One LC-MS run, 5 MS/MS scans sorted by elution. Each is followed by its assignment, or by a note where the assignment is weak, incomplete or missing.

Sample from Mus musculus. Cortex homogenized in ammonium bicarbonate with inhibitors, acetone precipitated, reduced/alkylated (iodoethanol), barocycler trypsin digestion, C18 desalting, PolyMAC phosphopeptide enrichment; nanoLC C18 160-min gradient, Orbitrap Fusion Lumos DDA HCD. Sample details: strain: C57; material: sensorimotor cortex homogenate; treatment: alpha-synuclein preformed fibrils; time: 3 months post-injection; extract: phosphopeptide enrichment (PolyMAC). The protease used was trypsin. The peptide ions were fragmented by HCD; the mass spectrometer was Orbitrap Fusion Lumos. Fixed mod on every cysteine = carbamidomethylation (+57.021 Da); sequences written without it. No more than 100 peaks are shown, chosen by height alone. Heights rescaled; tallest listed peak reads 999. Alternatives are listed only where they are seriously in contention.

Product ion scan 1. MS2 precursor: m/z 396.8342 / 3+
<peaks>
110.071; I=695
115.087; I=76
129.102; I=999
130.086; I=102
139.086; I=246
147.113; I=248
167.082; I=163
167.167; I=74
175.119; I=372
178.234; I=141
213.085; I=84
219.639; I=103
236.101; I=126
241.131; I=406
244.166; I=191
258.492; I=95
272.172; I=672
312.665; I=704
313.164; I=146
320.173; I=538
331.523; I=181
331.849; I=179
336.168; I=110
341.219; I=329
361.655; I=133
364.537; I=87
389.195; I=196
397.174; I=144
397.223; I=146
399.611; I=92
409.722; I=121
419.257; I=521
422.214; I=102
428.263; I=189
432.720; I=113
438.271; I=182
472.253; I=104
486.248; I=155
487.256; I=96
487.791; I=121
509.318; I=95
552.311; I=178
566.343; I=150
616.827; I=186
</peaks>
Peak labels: 147.113 = y1 +K; 244.166 = y2 +P; 341.219 = y3 +P; 438.271 = y4 +P; 219.639 = y4 2+; 320.173 = b2 +RY; 129.102 = y1-H2O; 130.086 = y1-NH3; 389.195 = b3-H3PO4; 486.248 = b4-H3PO4; 487.256 = b4-H3PO4 isotope
Assignment: RYS(+79.97)PS(+79.97)PPPK - near certain, 98%

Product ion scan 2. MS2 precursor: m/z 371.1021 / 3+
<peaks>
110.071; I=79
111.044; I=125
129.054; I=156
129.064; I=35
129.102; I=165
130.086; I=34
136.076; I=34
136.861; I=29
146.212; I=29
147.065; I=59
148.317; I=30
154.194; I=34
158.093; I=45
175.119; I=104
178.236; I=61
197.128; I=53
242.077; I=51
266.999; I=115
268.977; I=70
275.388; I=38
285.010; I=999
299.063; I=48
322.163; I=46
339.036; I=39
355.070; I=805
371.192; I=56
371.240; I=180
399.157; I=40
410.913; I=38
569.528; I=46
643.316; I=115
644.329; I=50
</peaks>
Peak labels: -
Assignment: unassigned

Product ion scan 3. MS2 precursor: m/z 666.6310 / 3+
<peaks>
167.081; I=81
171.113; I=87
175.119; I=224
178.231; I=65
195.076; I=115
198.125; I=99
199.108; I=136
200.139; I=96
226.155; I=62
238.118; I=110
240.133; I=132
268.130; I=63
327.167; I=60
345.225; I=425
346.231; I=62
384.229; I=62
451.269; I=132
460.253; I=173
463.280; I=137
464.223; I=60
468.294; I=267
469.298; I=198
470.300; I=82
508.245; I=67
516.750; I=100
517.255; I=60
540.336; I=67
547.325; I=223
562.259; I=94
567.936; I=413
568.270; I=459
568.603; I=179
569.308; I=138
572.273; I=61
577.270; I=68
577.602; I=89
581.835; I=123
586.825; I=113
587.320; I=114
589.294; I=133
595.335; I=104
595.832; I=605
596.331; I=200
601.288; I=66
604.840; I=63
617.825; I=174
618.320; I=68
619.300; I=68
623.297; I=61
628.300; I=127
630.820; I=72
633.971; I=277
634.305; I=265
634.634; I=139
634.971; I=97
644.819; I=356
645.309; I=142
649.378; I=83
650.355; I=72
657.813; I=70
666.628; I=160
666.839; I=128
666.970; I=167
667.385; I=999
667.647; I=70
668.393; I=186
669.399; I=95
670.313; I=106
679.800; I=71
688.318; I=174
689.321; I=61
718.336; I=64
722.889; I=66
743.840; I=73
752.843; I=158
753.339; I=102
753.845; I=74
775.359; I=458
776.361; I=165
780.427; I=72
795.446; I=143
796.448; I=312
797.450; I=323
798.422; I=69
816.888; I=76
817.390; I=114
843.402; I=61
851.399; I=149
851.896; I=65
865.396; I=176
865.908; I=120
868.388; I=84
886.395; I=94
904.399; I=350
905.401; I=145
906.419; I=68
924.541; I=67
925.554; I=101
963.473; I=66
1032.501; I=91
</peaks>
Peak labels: -
Assignment: no peptide assigned

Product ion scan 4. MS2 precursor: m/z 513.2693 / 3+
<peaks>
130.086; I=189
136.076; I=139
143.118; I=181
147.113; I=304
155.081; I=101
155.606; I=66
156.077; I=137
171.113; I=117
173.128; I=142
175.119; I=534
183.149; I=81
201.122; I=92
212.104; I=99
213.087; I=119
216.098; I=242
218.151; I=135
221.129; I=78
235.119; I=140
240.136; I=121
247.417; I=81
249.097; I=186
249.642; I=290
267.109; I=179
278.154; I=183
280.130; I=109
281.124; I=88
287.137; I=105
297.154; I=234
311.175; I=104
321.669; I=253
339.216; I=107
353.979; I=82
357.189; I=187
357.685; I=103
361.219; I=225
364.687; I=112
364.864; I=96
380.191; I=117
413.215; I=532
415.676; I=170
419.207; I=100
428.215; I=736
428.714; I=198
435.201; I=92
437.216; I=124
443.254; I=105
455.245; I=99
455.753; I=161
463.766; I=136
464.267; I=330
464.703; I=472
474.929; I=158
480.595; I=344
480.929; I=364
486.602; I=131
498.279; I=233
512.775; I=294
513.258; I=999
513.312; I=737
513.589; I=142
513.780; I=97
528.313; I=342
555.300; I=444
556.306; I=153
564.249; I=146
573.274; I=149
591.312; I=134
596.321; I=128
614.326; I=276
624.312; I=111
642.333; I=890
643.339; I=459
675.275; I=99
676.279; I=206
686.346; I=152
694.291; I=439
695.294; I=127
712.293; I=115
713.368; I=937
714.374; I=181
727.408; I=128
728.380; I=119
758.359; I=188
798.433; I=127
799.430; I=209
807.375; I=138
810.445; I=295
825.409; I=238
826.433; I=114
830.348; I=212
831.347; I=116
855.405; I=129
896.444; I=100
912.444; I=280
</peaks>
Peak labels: -
Assignment: unassigned

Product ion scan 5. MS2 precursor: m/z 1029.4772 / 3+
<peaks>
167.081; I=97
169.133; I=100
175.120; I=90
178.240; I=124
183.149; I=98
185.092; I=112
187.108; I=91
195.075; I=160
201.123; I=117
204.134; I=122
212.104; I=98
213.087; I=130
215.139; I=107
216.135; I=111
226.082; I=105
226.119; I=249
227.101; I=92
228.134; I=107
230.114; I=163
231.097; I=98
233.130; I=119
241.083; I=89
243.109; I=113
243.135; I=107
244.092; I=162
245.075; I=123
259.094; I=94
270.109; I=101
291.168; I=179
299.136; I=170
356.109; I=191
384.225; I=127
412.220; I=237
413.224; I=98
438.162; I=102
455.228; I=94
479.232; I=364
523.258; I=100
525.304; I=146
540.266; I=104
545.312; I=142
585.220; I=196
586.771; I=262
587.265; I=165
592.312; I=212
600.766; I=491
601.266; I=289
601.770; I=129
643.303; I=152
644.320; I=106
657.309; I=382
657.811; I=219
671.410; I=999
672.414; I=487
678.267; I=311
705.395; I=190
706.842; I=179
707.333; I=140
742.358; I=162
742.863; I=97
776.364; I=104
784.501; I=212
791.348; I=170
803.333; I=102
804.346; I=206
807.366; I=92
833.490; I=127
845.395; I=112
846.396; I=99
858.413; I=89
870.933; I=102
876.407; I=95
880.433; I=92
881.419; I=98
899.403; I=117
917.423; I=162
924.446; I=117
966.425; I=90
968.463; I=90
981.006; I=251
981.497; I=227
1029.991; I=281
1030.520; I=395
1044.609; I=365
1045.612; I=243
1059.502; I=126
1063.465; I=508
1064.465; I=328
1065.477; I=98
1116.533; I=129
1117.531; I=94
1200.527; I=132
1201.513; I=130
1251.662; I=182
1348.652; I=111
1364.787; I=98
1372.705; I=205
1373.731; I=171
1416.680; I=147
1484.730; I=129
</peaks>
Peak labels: -
Assignment: not identified